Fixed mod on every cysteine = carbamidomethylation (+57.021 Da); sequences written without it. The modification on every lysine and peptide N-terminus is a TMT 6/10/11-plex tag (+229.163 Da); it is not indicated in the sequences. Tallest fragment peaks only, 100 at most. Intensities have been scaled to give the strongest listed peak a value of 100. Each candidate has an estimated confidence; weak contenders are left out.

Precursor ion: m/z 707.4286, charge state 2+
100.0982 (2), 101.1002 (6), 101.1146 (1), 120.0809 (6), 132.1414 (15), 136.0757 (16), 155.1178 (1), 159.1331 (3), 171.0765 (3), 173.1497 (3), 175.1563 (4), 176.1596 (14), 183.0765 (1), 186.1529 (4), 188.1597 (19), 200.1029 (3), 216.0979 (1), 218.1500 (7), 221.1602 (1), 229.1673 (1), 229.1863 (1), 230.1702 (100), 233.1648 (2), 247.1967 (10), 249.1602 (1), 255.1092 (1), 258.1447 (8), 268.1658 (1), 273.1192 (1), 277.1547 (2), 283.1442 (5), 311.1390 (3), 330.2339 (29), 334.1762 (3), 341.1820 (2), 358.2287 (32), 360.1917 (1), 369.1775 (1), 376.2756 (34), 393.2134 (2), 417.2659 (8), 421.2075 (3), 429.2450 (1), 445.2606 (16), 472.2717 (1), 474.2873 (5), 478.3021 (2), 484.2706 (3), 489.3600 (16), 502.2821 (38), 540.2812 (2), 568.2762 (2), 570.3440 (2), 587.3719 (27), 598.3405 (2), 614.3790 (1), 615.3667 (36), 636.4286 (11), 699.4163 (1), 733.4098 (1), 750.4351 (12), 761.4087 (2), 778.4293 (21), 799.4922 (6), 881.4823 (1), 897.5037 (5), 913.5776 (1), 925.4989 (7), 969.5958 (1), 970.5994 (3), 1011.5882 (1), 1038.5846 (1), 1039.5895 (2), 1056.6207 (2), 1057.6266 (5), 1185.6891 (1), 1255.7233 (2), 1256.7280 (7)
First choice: QSGLYFIK
Confidence: 99%
Chemical formula: C62[13C]8H110N12[15N]2O16; Calculated mass: 1412.8433 Da; Explained intensity: 75%; Backbone bonds with an ion: 7 of 7
Peaks accounted for: {"120.0809": "Imm-F", "136.0757": "Imm-Y", "230.1702": "whole tag", "249.1602": "int LY-CO", "258.1447": "int SGL", "277.1547": "int LY", "283.1442": "int YF-CO", "311.1390": "int YF", "330.2339": "a1", "334.1762": "int GLY", "358.2287": "b1", "376.2756": "y1", "417.2659": "a2", "421.2075": "int SGLY", "445.2606": "b2", "474.2873": "a3", "484.2706": "b3-H2O", "489.3600": "y2", "502.2821": "b3", "587.3719": "a4", "598.3405": "b4-NH3", "615.3667": "b4", "636.4286": "y3", "750.4351": "a5", "761.4087": "b5-NH3", "778.4293": "b5", "799.4922": "y4", "897.5037": "a6", "925.4989": "b6", "969.5958": "y6", "1038.5846": "b7", "1056.6207": "y7"}

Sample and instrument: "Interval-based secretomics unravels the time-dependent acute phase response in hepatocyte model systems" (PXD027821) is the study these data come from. organism=Homo sapiens. Sample details: material: secretome (cell culture supernatant). Proteins were digested with trypsin. Instrument: Q Exactive.